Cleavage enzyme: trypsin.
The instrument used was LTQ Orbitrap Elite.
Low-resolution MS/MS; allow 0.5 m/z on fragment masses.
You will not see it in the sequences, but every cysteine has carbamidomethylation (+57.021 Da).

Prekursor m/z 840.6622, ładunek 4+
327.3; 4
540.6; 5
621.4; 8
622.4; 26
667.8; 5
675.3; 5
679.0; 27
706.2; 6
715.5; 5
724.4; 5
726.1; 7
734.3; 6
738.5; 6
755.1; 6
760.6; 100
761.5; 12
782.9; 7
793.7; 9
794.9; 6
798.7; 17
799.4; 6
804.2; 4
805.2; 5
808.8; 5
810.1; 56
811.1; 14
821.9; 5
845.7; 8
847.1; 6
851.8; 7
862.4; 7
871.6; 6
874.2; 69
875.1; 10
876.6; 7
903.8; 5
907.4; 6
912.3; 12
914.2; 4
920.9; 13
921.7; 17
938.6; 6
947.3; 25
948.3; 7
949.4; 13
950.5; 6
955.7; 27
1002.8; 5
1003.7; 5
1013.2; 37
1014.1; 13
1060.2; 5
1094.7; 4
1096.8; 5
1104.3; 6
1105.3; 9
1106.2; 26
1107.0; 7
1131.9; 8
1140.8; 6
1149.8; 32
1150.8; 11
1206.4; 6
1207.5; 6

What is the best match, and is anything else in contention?
* KYESILSQLSWDYGAVYIPLHAQCTDSSK, probability 0.99

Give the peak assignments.
621.4 is b5, 622.4 is y11++, 679.0 is y12++, 734.3 is b6, 760.6 is y13++, 810.1 is y14++, 845.7 is y15++, 871.6 is b15++, 874.2 is y16++, 920.9 is b16++, 949.4 is b8, 950.5 is b8 13C, 955.7 is y17++, 1002.8 is b17++, 1013.2 is y18++, 1106.2 is y19++, 1149.8 is y20++ or b10, 1206.4 is y21++

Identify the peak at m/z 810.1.
The ion y14++ gives the peak at m/z 810.1; it corresponds to the last 14 residues (VYIPLHAQCTDSSK), charge 2+.

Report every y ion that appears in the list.
y11, y12, y13, y14, y15, y16, y17, y18, y19 and y21.